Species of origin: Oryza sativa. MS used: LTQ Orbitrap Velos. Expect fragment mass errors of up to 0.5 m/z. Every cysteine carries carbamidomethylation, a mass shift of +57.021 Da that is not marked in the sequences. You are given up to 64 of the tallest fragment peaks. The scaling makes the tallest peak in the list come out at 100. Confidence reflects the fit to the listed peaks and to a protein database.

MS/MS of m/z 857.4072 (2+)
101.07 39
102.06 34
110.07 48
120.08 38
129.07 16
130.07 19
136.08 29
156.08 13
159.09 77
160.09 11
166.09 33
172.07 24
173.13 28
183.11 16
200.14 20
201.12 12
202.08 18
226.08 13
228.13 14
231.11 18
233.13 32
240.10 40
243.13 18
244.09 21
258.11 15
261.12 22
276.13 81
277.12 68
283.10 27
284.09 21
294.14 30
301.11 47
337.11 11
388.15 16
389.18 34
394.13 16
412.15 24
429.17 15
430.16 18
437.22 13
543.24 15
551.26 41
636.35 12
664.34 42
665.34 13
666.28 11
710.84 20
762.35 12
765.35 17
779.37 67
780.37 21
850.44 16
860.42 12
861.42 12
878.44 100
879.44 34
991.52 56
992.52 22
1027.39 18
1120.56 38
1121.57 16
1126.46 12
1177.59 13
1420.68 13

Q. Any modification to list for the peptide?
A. Yes, record acetylation on the N-terminus, phosphorylation on T2 and phosphorylation on Y5.

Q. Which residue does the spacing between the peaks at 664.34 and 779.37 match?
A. Measured gap 115.03 versus residue mass 115.03: a match to aspartate (D).

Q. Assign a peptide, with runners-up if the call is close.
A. (+42.01)-LT(+79.97)KKY(+79.97)VDLLGSFQ
Confidence in the match: 95%

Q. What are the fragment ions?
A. 120.08 [imm. F] | 129.07 [y(1)-H2O] | 130.07 [y(1)-NH3] | 156.08 [b(1)] | 276.13 [y(2)-H2O] | 294.14 [y(2)] | 337.11 [b(2)] | 437.22 [a(3)] | 551.26 [y(5)] | 664.34 [y(6)] | 665.34 [y(6) M+1] | 710.84 [b(11) 2+] | 762.35 [y(7)-NH3] | 779.37 [y(7)] | 780.37 [y(7) M+1] | 860.42 [y(8)-H2O] | 861.42 [y(8)-NH3] | 878.44 [y(8)] | 879.44 [y(8) M+1] | 1420.68 [b(11)]

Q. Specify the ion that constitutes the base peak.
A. Peak m/z 878.44 -> y(8): the last 8 residues (VDLLGSFQ), charge 1+.